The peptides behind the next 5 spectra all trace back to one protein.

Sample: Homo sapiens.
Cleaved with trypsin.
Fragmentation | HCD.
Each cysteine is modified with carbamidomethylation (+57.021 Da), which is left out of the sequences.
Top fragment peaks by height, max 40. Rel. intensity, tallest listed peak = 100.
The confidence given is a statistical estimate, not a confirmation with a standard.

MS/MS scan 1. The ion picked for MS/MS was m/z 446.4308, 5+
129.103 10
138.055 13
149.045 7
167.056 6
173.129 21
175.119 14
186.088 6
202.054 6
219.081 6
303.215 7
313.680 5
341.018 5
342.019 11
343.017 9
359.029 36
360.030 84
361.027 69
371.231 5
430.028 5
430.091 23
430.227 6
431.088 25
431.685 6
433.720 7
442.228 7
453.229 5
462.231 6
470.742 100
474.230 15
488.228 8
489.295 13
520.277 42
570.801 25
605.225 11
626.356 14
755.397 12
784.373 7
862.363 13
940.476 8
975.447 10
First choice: AM[Oxidation]DDGVKELLTVGQEHWKR - 0.99
Matched peaks:
| m/z | ion |
|---|---|
| 175.119 | y1+ |
| 186.088 | internal-GQ |
| 219.081 | b2+ |
| 303.215 | y2+ |
| 313.680 | y4++ |
| 371.231 | internal-KEL |
| 431.685 | b8++ |
| 433.720 | y6-NH3++ |
| 442.228 | y6++ |
| 462.231 | y7-NH3++ |
| 470.742 | y7++ |
| 488.228 | b9++ |
| 489.295 | y3+ |
| 520.277 | y8++ |
| 570.801 | y9++ |
| 605.225 | b6+ |
| 626.356 | y4+ |
| 755.397 | y5+ |
| 862.363 | b8+ |
| 940.476 | y7+ |
| 975.447 | b9+ |

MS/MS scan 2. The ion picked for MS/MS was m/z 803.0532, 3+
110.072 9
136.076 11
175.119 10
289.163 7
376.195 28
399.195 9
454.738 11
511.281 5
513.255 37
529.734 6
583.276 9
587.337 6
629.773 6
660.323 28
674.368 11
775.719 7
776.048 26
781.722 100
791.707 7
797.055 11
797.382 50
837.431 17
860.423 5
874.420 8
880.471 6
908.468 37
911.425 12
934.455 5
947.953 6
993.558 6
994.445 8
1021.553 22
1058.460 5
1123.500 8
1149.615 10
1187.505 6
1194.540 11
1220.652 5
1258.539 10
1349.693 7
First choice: RVSIMSYALQAEM[Oxidation]NHFHSNR - 0.99
Matched peaks:
| m/z | ion |
|---|---|
| 110.072 | imm(H) |
| 136.076 | imm(Y) |
| 175.119 | y1+ |
| 289.163 | y2+ |
| 376.195 | y3+ |
| 399.195 | y6++ |
| 454.738 | b8++ |
| 511.281 | b9++ |
| 513.255 | y4+ |
| 529.734 | y8++ |
| 587.337 | b5+ |
| 629.773 | y10++ |
| 660.323 | y5+ |
| 674.368 | b6+ |
| 781.722 | p-CH4SO+++ |
| 797.055 | p-H2O+++ |
| 797.382 | y6+ |
| 837.431 | b7+ |
| 874.420 | b15++ |
| 880.471 | a8+ |
| 908.468 | b8+ |
| 911.425 | y7+ |
| 947.953 | b16++ |
| 993.558 | a9+ |
| 1021.553 | b9+ |
| 1058.460 | y8+ |
| 1123.500 | y9-CH4SO+ |
| 1149.615 | b10+ |
| 1187.505 | y9+ |
| 1194.540 | y10-CH4SO+ |
| 1220.652 | b11+ |
| 1258.539 | y10+ |
| 1349.693 | b12+ |

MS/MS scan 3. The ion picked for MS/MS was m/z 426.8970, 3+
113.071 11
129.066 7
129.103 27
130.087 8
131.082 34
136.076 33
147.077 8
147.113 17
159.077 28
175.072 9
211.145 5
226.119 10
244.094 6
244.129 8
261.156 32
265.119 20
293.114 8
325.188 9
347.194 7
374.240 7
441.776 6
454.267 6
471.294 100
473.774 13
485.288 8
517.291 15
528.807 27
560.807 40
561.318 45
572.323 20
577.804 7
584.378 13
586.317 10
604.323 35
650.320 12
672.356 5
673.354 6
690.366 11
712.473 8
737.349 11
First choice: ASSSSM[Oxidation]KIPLNK - 0.99
Matched peaks:
| m/z | ion |
|---|---|
| 129.103 | y1-H2O+ |
| 130.087 | y1-NH3+ |
| 131.082 | y2++ |
| 147.077 | internal-SS-CO |
| 147.113 | y1+ |
| 159.077 | b2+ |
| 175.072 | internal-SS |
| 211.145 | internal-IP |
| 244.129 | y2-NH3+ |
| 261.156 | y2+ |
| 325.188 | internal-PLN |
| 374.240 | y3+ |
| 441.776 | y8-CH4SO++ |
| 454.267 | y4-NH3+ |
| 471.294 | y4+ |
| 473.774 | y8++ |
| 485.288 | y9-CH4SO++ |
| 517.291 | y9++ |
| 528.807 | y10-CH4SO++ |
| 560.807 | y10++ |
| 572.323 | y11-CH4SO++ |
| 584.378 | y5+ |
| 604.323 | y11++ |
| 712.473 | y6+ |

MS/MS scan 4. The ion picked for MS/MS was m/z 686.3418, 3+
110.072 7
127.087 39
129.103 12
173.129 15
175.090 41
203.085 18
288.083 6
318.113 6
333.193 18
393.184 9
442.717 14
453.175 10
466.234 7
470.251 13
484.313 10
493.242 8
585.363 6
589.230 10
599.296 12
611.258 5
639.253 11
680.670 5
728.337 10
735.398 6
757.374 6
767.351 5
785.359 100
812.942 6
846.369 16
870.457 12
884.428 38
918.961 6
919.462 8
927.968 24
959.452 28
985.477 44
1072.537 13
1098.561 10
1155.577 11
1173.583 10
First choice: AMDDGVKELLTVGQ[Deamidated]EHWK - 0.99
Matched peaks:
| m/z | ion |
|---|---|
| 110.072 | imm(H) |
| 129.103 | y1-H2O+ |
| 175.090 | a2+ |
| 203.085 | b2+ |
| 288.083 | internal-DDG |
| 318.113 | b3+ |
| 333.193 | y2+ |
| 393.184 | y6++ |
| 442.717 | y7++ |
| 453.175 | internal-GQ[Deamidated]EH |
| 470.251 | y3+ |
| 484.313 | internal-KELL |
| 493.242 | y8++ |
| 589.230 | b6+ |
| 599.296 | y4+ |
| 680.670 | p-NH3+++ |
| 728.337 | y5+ |
| 767.351 | y6-H2O+ |
| 785.359 | y6+ |
| 812.942 | y14++ |
| 846.369 | b8+ |
| 870.457 | y15++ |
| 884.428 | y7+ |
| 918.961 | y16-H2O++ |
| 919.462 | y16-NH3++ |
| 927.968 | y16++ |
| 959.452 | b9+ |
| 985.477 | y8+ |
| 1072.537 | b10+ |
| 1098.561 | y9+ |
| 1155.577 | b11-H2O+ |
| 1173.583 | b11+ |

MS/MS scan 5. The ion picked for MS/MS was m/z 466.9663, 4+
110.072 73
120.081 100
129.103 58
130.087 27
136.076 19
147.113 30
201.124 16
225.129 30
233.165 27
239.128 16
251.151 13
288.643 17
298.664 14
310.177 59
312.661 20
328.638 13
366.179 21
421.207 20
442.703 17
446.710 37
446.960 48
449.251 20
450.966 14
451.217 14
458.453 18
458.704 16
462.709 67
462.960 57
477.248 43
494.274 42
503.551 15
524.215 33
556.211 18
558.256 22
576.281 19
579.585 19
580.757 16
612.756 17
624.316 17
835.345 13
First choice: KDLHFLMECN[Deamidated]HEYK - 0.99
Matched peaks:
| m/z | ion |
|---|---|
| 110.072 | imm(H) |
| 120.081 | imm(F) |
| 129.103 | y1-H2O+ |
| 130.087 | y1-NH3+ |
| 136.076 | imm(Y) |
| 147.113 | y1+ |
| 239.128 | b4-NH3++ |
| 251.151 | internal-LH |
| 288.643 | y4++ |
| 310.177 | y2+ |
| 312.661 | b5-NH3++ |
| 366.179 | internal-DLH |
| 421.207 | y3-H2O+ |
| 462.709 | p-NH3++++ |
| 462.960 | p-NH3++++ M+1 |
| 477.248 | b4-NH3+ |
| 494.274 | b4+ |
| 503.551 | y11+++ |
| 556.211 | y8++ |
| 576.281 | y4+ |
| 579.585 | y13+++ |
| 612.756 | y9++ |
| 624.316 | b5-NH3+ |

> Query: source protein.
Sorting nexin-9 (SNX9, Q9Y5X1).

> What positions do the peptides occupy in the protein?
ASSSSMKIPLNK (196-207), AMDDGVKELLTVGQEHWK (408-425), AMDDGVKELLTVGQEHWKR (408-426), KDLHFLMECNHEYK (484-497), RVSIMSYALQAEMNHFHSNR (540-559).

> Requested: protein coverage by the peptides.
Coverage: 65 of 595 residues, 11%.